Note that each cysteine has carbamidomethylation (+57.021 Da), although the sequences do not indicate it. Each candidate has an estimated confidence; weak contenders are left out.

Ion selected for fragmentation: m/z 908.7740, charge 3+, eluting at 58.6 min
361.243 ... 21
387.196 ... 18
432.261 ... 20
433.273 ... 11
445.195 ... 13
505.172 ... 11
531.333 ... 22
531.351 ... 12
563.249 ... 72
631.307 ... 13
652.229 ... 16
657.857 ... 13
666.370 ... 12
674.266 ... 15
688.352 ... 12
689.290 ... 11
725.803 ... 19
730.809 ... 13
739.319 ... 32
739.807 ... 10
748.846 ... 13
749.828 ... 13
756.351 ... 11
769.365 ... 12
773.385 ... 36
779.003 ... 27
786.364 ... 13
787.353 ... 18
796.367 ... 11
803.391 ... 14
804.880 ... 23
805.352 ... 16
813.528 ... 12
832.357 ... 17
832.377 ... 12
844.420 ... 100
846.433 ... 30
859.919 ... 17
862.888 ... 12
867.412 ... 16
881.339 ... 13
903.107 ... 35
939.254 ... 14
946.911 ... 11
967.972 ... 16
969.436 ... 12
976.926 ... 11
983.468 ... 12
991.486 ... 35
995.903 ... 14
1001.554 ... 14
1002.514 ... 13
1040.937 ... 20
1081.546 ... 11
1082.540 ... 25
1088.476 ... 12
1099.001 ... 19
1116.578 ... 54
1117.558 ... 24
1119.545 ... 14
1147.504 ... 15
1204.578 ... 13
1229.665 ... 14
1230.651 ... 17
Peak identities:
361.243 y3
387.196 b6^2+
531.351 y5
563.249 b4
689.290 b11-17^2+
739.319 b12-18^2+
739.807 b12-17^2+
756.351 b6-17
773.385 b6
796.367 b13-17^2+
803.391 y14^2+
804.880 b13^2+
844.420 b7
867.412 y15^2+
903.107 precursor-17^3+
991.486 b8
1001.554 y9
1040.937 b17^2+
1081.546 y19^2+
1088.476 b18-18^2+
1116.578 y10
1119.545 b9
1229.665 y11
Proposed peptide: RENYPLAFQCDTLDNNEIVATIK [0.99]
PTMs: only the fixed ones
Molecular formula: C118H186N32O40S
Calculated monoisotopic mass: 2723.3225 Da
Precursor mass error: -8.2 ppm
Explained intensity: 49%
Cleavages seen: 11 of 22
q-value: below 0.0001
Neutral mass: 2723.300 Da
Residues the ladder does not order: R1-Y4, P5-L6, C10-T12, N15-E17, V19-A20, T21-K23

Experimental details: The peptides result from digestion with trypsin. The data come from timsTOF Pro.